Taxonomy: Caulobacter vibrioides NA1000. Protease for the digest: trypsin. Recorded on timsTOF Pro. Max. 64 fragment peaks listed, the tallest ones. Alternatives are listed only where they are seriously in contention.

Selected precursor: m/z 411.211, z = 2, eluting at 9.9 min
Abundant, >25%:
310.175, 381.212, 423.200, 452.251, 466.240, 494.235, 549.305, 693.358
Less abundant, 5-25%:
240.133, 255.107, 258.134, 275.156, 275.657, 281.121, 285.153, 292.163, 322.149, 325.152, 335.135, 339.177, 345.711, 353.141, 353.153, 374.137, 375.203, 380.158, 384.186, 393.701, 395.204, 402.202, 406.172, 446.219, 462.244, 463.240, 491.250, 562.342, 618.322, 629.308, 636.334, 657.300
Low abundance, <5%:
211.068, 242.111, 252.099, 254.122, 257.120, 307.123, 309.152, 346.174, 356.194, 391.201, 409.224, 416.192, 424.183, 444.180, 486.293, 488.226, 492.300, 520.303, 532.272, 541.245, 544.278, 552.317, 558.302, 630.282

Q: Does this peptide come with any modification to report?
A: No, nothing to report.

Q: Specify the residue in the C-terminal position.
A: K = lysine.

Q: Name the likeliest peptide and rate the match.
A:
1. QGSPAAYK, very high, 99%

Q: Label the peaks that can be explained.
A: y2 310.175; y3 381.212; y4 452.251; y5 549.305; y5(2+) 275.156; y6 636.334; y7 693.358; y5-17 532.272; y6-18 618.322; b3-18 255.107; b5-18 423.200; b5-17 424.183; b6-18 494.235; b7-18 657.300; PAA internal 240.133